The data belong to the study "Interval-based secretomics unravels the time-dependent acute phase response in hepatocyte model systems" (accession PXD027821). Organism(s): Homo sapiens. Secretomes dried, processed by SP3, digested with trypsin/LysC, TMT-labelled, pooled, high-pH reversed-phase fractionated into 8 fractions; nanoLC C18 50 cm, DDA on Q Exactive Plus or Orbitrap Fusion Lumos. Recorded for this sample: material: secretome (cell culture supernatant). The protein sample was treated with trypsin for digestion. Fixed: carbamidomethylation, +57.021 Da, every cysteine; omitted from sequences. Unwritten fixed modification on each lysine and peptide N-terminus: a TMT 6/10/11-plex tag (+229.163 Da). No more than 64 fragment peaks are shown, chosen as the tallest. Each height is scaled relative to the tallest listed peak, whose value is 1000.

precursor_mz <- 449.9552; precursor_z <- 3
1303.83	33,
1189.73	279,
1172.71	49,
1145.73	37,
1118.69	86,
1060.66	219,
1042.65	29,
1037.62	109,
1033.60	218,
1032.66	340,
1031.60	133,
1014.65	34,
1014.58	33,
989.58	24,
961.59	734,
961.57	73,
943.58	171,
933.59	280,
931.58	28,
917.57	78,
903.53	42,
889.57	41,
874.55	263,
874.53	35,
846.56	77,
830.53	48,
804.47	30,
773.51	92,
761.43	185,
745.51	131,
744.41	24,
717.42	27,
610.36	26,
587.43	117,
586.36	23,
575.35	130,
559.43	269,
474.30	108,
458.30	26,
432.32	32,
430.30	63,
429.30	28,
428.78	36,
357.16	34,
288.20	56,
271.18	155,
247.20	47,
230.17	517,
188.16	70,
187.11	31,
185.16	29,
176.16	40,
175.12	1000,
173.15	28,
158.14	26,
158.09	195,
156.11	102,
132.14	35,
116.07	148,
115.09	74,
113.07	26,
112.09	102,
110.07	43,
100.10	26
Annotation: y1 +R = 175.12, y2 +I = 288.20, y4 +SV = 474.30, y5 +T = 575.35, y6 +W = 761.43, b1 +K = 587.43, b2 +W = 773.51, b3 +T = 874.55, b4 +S = 961.59, b5 +V = 1060.66, y1-NH3 = 158.09, y2-NH3 = 271.18, b3-H2O 2+ = 428.78, b4-H2O = 943.58, b5-H2O = 1042.65, a1 = 559.43, a2 = 745.51, a3 = 846.56, a4 = 933.59, a5 = 1032.66, internal SV = 187.11, immonium R-NH3 = 112.09, tag ion = 230.17
Peptide candidates:
- KWTSVIR (prob. 99%)
Calculated monoisotopic mass: 1346.8440 Da | Precursor error: -0.2 ppm | Share of listed intensity explained: 69% | Cleavages seen: 6 of 6 | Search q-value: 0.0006 | Species: Homo sapiens | Neutral mass: 1346.844 Da | Order not shown by the fragments: none